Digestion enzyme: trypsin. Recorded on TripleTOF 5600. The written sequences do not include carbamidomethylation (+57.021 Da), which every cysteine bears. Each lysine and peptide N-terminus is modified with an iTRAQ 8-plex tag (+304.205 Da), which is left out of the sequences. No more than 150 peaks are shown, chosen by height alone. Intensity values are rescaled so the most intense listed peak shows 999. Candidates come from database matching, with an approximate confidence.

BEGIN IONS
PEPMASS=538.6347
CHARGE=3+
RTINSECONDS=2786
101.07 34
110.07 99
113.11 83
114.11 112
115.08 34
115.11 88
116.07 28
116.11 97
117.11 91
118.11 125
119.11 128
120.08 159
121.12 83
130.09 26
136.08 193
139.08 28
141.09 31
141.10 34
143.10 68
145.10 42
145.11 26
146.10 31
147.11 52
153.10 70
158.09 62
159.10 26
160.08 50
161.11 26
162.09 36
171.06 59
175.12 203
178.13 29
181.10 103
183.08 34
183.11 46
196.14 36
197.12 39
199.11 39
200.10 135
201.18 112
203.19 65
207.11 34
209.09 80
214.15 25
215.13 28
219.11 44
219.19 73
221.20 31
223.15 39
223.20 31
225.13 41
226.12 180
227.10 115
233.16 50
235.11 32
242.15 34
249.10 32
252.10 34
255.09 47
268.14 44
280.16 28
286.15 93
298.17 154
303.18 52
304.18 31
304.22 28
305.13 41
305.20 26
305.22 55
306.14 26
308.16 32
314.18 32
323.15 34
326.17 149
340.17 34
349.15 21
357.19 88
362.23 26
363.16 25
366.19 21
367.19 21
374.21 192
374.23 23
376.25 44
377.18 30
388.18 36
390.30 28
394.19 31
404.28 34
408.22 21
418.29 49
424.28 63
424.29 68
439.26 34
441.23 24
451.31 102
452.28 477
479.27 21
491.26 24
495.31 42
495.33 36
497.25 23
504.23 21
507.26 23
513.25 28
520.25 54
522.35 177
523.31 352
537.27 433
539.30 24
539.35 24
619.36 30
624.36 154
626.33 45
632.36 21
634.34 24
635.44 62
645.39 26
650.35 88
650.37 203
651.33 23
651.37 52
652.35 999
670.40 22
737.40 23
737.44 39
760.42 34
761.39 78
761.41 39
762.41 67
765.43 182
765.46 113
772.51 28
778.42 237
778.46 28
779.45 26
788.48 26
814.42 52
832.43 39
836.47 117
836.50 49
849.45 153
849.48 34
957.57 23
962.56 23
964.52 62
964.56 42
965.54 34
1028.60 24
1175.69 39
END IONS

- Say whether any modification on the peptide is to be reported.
  No, nothing to report.

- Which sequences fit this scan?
  FAELAQIYAQR (firm, 99%)

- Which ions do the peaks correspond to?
  y1 (175.12); y2 (303.18); y3 (374.21); y5 (650.37); y6 (778.42); y7 (849.45); b1 (452.28); b2 (523.31); b3 (652.35); b4 (765.46); b5 (836.47); b6 (964.52); y1-NH3 (158.09); y2-NH3 (286.15); y3-NH3 (357.19); y4-NH3 (520.25); y6-NH3 (761.39); y7-NH3 (832.43); b3-H2O (634.34); a1 (424.29); a2 (495.33); a3 (624.36); a4 (737.44); int AQ (200.10); int QI (242.15); int YAQ (363.16); imm(Q) (101.07); imm(Y) (136.08); reporter (113.11); reporter (114.11); reporter (115.11); reporter (116.11); reporter (117.11); reporter (118.11); reporter (119.11); reporter (121.12); y5 iso1 (651.37)